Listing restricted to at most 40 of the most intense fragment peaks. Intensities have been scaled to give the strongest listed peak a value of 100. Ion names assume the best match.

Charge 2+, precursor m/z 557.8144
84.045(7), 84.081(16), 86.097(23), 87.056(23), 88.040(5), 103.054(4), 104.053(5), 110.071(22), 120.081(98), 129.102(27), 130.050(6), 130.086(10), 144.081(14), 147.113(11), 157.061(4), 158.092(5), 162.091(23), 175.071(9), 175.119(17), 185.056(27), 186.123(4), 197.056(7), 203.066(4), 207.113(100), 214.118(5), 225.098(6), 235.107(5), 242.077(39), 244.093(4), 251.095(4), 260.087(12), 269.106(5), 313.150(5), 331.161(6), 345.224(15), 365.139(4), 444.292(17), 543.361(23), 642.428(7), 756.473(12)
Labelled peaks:
mz,ion
86.097,imm. L/I
87.056,imm. N
88.040,a1
158.092,y1-NH3
175.071,a2
175.119,y1
185.056,b2-H2O
203.066,b2
242.077,b3-H2O
260.087,b3
345.224,y3
444.292,y4
543.361,y5
642.428,y6
756.473,y7
Putative peptide: DSGVNVVVGLR (near certain)
Formula: C47H83N15O16
Theoretical neutral mass: 1113.6142 Da
Error: +0.0 ppm
Intensity explained: 37%
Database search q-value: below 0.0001
Protein: Ketol-acid reductoisomerase (NADP(+)) (ilvC, A0A0B6AX74)
Taxon: Priestia megaterium
Order not shown by the fragments: D1-S2, G9-L10

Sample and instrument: This one is from Priestia megaterium NBRC 15308 = ATCC 14581. The sample: strain: NBRC 15308 (ATCC 14581). The peptides result from digestion with trypsin. These spectra were measured on Q Exactive.